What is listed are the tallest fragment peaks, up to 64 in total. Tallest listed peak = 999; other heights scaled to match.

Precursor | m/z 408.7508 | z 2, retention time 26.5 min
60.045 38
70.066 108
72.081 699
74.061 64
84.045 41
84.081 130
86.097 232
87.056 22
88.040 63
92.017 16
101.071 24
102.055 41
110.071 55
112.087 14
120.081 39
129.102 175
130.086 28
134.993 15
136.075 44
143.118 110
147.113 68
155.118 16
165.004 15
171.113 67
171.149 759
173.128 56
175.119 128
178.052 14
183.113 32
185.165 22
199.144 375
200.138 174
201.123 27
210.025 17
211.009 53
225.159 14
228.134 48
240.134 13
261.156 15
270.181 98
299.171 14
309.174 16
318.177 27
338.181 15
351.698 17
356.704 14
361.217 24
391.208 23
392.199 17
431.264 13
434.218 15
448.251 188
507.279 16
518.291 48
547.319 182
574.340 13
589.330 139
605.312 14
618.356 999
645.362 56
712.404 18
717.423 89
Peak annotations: {"y1": 175.119, "y3": 361.217, "y4": 448.251, "y5": 547.319, "y6": 618.356, "y7": 717.423, "b2": 199.144, "b3": 270.181, "a2": 171.149, "VA-CO internal": 143.118, "VA internal": 171.113, "immonium S": 60.045, "immonium V": 72.081, "immonium R-NH3": 112.087}
Match: VVAVSSVR (99%)
Mods: none
Molecular formula: C35H65N11O11
Monoisotopic mass: 815.4865 Da
Precursor mass error: +0.7 ppm
Cleavages seen: 6 of 7
Species: Homo sapiens
Observed mass: 815.487 Da
Residues whose order the peaks leave open: S6-V7

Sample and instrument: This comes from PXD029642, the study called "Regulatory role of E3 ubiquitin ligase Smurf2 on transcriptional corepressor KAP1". The sample was prepared from Homo sapiens. Recorded for this sample: strain: HEK293T; material: cells; genotype: FLAG-KAP1 overexpression. Protease for the digest: trypsin. Spectra were recorded on Q Exactive using HCD fragmentation.